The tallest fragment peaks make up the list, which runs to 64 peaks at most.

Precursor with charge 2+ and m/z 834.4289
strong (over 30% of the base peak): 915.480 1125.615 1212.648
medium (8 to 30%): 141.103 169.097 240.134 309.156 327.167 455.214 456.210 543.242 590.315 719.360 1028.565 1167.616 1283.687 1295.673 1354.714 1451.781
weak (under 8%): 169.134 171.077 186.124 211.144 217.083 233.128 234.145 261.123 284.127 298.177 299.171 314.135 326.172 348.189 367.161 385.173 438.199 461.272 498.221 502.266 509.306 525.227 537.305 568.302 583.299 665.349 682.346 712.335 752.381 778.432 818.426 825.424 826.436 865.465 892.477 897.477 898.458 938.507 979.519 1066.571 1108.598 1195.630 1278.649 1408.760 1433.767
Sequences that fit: {"TDPAASPLPVEELNSK": "near certain"}
Calculated mass: 1666.8414 Da | Mass error: +1.1 ppm | Cleavages seen: 13 of 15 | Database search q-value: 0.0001 | Source protein: protein-serine/threonine phosphatase (LOC113499805, A0A7E5W6J7) | Residues: 304-319 | Stretches of unproven order: T1-D2, S15-K16
What each peak is: [(141.103, "int. PA-CO"), (169.097, "int. PA"), (211.144, "int. PL"), (217.083, "b2"), (234.145, "y2"), (240.134, "int. PAA"), (284.127, "int. DPA"), (298.177, "int. SPL"), (314.135, "b3"), (326.172, "int. PVE"), (327.167, "int. PAAS"), (348.189, "y3"), (367.161, "b4-H2O"), (385.173, "b4"), (438.199, "b5-H2O"), (455.214, "int. PVEE"), (456.210, "b5"), (461.272, "y4"), (525.227, "b6-H2O"), (537.305, "int. PAASPL"), (543.242, "b6"), (568.302, "int. PVEEL"), (590.315, "y5"), (665.349, "int. PLPVEE"), (682.346, "int. PVEELN"), (719.360, "y6"), (818.426, "y7"), (825.424, "prec-H2O++"), (897.477, "y8-H2O"), (898.458, "y8-NH3"), (915.480, "y8"), (1028.565, "y9"), (1108.598, "y10-NH3"), (1125.615, "y10"), (1195.630, "y11-NH3"), (1212.648, "y11"), (1283.687, "y12"), (1354.714, "y13"), (1433.767, "y14-H2O"), (1451.781, "y14")]

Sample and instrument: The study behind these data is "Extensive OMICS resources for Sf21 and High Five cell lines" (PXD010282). Organisms in this study: Spodoptera frugiperda and Trichoplusia ni. Recorded for this sample: strain: High Five; material: cells; extract: tryptic peptides, high pH reversed-phase prefractionated; method: MaxQuant Andromeda peak list, HCD FTMS. The sample was digested using trypsin. The peak lists were processed by MaxQuant, which moves fragments of known charge to their 1+ m/z.